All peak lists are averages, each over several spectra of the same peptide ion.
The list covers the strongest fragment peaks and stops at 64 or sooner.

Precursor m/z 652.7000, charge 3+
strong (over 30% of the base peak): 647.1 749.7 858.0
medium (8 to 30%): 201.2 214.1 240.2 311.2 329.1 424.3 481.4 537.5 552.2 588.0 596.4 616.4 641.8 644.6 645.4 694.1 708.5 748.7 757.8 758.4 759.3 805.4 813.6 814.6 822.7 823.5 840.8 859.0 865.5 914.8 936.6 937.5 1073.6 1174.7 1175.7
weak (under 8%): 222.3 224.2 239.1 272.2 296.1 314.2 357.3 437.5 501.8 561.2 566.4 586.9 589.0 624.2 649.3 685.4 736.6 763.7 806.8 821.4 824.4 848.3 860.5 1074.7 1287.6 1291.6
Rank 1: QLAEQVLTHLDL[+6.0201]NGIASK [0.99]
Molecular formula: C79[13C]6H144N24O28 | Monoisotopic mass: 1955.0783 Da | Protein match: Arginine--tRNA ligase (argS, P11875) | Position in protein: 57-74
Assignments:
* 708.5 = y7+
* 823.5 = y8+
* 936.6 = y9+
* 1073.6 = y10+
* 537.5 = y10++
* 1174.7 = y11+
* 588.0 = y11++
* 1287.6 = y12+
* 644.6 = y12++
* 694.1 = y13++
* 822.7 = y15++
* 858.0 = y16++
* 914.8 = y17++
* 805.4 = y8-H2O+
* 813.6 = y15-H2O++
* 224.2 = b2-H2O+
* 552.2 = b5-H2O+
* 865.5 = b8-H2O+
* 501.8 = b9-H2O++
* 214.1 = a2+
* 424.3 = b4-H2O+ or y12-H2O+++
* 647.1 = p-H2O+++
* 824.4 = y8+ M+1
* 937.5 = y9+ M+1
* 1074.7 = y10+ M+1
* 1175.7 = y11+ M+1

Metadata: Organism of origin: Escherichia coli. Precursor fragmentation: HCD. MS2 resolution: low (0.5 m/z tolerance).